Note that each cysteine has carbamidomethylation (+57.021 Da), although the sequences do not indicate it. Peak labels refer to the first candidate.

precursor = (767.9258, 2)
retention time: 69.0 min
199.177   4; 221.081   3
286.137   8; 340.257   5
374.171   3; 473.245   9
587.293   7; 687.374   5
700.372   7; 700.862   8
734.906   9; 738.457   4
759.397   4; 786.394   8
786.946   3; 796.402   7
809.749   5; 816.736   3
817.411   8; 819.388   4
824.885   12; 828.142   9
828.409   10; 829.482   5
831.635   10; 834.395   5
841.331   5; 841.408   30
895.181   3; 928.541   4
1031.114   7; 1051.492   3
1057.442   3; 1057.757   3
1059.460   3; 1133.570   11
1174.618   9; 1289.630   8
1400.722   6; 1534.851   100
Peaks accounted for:
m/z 829.482: y7
m/z 928.541: y8 +V
m/z 1534.851: precursor
Candidate sequences: {"VSYGSLVNIENLVK": "tentative"}
Precursor neutral mass: 1533.837 Da

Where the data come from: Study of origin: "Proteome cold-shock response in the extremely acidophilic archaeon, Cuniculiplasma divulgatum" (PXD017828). Origin (species): Cuniculiplasma divulgatum. Sample conditions: strain: S5 (JCM 30642T); material: cells; medium: modified DSMZ medium 88. Digestion: trypsin.